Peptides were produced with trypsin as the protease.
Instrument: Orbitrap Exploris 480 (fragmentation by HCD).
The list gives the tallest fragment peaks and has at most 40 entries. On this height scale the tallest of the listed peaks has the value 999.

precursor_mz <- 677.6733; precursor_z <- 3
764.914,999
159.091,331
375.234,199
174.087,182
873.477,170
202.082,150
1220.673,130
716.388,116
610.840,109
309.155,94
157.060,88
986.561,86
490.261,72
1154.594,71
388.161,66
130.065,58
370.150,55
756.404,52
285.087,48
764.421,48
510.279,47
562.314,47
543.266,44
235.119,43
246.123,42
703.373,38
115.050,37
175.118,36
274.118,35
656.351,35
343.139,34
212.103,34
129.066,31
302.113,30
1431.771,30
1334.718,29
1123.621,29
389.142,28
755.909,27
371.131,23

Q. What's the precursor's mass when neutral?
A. Result 2029.998 Da; calc: (m/z − 1.00728) × 3.

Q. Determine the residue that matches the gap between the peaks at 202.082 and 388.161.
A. The residue mass of tryptophan (W) is 186.079, which matches the gap of 186.079.

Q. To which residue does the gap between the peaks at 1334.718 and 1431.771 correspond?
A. A residue mass of 97.053, that of proline (P), matches the observed gap of 97.053.

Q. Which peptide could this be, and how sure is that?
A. NSWDPPNPHIGINVN(deam)SIR
Estimated probability: 0.98
Not ruled out: none close

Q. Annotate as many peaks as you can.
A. y1 at 175.118; y3 at 375.234; y4 at 490.261; y6 at 703.373; y8 at 873.477; y9 at 986.561; y10 at 1123.621; y10++ at 562.314; y11 at 1220.673; y11++ at 610.840; y12 at 1334.718; y13 at 1431.771; y13++ at 716.388; y14++ at 764.914; b2 at 202.082; b3 at 388.161; y14-H2O++ at 755.909; y14-NH3++ at 756.404; b3-H2O at 370.150; b3-NH3 at 371.131; a2 at 174.087; internal-PN at 212.103; internal-PH at 235.119; internal-SW-CO at 246.123; internal-SW at 274.118; internal-WD at 302.113; internal-PPN at 309.155; internal-SWD at 389.142; internal-PPNPH at 543.266; internal-PPNPHI at 656.351; imm(W) at 159.091

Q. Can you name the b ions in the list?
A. b2 and b3.